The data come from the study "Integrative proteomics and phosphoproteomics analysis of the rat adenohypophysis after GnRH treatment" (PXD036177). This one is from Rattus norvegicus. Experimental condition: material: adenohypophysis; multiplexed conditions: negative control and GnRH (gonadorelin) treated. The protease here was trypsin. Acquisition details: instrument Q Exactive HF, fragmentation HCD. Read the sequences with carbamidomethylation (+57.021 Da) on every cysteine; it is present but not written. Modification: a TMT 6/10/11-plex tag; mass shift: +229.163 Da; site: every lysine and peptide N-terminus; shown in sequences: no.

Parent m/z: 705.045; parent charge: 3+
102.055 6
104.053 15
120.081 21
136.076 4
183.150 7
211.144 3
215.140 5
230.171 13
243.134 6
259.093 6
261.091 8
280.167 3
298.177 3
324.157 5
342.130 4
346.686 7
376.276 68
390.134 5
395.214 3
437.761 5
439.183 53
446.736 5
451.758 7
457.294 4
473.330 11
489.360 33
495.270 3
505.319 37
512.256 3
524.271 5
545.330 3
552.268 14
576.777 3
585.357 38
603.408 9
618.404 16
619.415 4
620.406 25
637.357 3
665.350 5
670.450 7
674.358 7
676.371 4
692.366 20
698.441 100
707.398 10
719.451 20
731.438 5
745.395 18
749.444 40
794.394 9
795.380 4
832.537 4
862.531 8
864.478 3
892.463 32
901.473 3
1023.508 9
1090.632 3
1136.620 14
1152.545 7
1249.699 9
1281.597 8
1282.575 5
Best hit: SELDAFMEELTLEK
Assignment confidence: almost certain
Modified residues: only the fixed ones
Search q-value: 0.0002
Source protein: Zinc finger protein 483 (Zfp483, A6KDV6)
Stretches of unproven order: S1-D4
Peaks accounted for:
  376.276 y(1)
  505.319 y(2)
  892.463 b(6)
  120.081 immonium F
  719.451 y(4)
  745.395 b(5)
  618.404 y(3)
  104.053 immonium M
  230.171 whole tag
  1023.508 b(7)
  1281.597 b(9)
  1152.545 b(8)
  674.358 b(4)
  102.055 immonium E
  390.134 internal MEE
  832.537 y(5)
  1090.632 y(7)
Likely also present: NLQIPPEDLIEMLK (3+, m/z 704.41): y(2) 489.360, b(3) 585.357, y(3) 620.406, b(4) 698.441, y(4) 749.444, y(5) 862.531, b(8) 1136.620, b(9) 1249.699